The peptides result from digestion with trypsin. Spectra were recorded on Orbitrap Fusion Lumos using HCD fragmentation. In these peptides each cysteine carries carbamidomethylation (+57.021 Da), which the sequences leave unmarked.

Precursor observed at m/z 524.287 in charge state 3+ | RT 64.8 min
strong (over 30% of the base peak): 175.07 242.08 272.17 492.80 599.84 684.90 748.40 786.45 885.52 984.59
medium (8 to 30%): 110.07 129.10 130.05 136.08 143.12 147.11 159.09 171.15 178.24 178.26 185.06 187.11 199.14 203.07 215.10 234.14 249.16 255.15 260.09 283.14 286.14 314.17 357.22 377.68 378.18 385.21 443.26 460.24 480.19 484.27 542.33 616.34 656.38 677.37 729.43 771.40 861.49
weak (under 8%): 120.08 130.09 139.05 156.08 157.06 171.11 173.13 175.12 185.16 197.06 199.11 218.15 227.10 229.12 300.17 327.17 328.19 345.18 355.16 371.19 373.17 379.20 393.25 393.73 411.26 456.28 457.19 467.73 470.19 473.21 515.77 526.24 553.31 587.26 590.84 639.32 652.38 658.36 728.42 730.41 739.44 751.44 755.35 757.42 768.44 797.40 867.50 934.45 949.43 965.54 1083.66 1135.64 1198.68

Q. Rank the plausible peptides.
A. DSGLDVVVGLRPESK
Confidence in the match: high
Competing matches: none

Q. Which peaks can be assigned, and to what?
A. {"y1": 147.11, "y2": 234.14, "y4": 460.24, "y5": 616.34, "y6": 729.43, "y7": 786.45, "y7^2": 393.73, "y8": 885.52, "y8^2": 443.26, "y9": 984.59, "y9^2": 492.80, "y10": 1083.66, "y10^2": 542.33, "y11": 1198.68, "y11^2": 599.84, "y12^2": 656.38, "y13^2": 684.90, "y14^2": 728.42, "b2": 203.07, "b3": 260.09, "b4": 373.17, "y1-H2O": 129.10, "y1-NH3": 130.09, "y3-H2O": 345.18, "y7-H2O": 768.44, "y8-H2O": 867.50, "y11-H2O^2": 590.84, "b2-H2O": 185.06, "b3-H2O": 242.08, "b4-H2O": 355.16, "b5-H2O": 470.19, "a2": 175.07, "internal GL-CO": 143.12, "internal GL": 171.11, "internal VV-CO": 171.15, "internal DV-CO": 187.11, "internal PE-CO": 199.11, "internal VV": 199.14, "internal DV": 215.10, "internal PE": 227.10, "internal LD": 229.12, "internal GLD": 286.14, "internal DVV": 314.17, "internal LDV": 328.19, "internal GLDV": 385.21}

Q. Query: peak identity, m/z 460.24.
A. Ion y4 is the peak at m/z 460.24: the last 4 residues (PESK), charge 1+.

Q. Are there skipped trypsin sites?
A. Missed cleavages: none.